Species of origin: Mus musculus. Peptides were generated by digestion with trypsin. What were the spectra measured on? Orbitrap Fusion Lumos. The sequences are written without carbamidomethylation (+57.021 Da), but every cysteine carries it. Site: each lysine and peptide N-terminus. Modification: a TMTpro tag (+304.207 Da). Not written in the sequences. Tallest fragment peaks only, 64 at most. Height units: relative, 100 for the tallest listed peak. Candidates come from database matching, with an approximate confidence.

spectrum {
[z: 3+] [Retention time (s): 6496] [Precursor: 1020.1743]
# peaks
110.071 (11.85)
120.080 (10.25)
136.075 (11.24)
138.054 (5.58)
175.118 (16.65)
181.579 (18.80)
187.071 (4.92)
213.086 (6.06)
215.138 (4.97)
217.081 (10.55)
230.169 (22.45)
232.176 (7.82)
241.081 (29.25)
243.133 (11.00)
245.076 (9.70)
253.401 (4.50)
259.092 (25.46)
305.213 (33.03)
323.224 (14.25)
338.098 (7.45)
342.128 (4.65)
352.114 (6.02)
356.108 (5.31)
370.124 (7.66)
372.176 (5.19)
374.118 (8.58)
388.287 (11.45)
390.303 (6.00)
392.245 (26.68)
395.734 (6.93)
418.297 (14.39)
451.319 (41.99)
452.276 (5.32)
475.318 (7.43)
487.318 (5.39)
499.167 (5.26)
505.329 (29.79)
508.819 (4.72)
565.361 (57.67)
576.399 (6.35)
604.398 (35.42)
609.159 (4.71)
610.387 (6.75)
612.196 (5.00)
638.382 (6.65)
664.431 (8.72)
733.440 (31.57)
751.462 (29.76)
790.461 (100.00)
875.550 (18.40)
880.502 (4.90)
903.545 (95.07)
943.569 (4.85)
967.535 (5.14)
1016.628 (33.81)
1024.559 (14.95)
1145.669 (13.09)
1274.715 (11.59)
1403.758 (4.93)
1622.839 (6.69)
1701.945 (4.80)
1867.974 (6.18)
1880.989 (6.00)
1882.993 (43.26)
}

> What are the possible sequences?
SIVEGIIEEEEEDEEGSESVNK (0.99)

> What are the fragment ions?
187.07 internal-EG; 215.14 internal-IE-CO; 217.08 internal-SE; 241.08 internal-EE-H2O; 243.13 internal-IE; 245.08 internal-ED; 259.09 internal-EE; 305.21 cleaved tag; 356.11 internal-EED-H2O; 372.18 internal-IEE; 374.12 internal-EED; 392.25 b1+; 451.32 y1+; 487.32 b2-H2O+; 505.33 b2+; 565.36 y2+; 576.40 a3+; 604.40 b3+; 664.43 y3+; 733.44 b4+; 751.46 y4+; 790.46 b5+; 875.55 a6+; 880.50 y5+; 903.55 b6+; 967.54 y6+; 1016.63 b7+; 1024.56 y7+; 1145.67 b8+; 1274.72 b9+; 1403.76 b10+

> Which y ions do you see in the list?
y1, y2, y3, y4, y5, y6 and y7.

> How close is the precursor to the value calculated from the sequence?
A theoretical m/z of 1020.1743 puts the error at 0.0 ppm.

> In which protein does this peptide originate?
Protein phosphatase methylesterase 1 (Ppme1, Q8BVQ5), residues 249 to 270.

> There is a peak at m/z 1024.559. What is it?
That's y7+ at m/z 1024.559, in other words the last 7 residues (GSESVNK), charge 1+.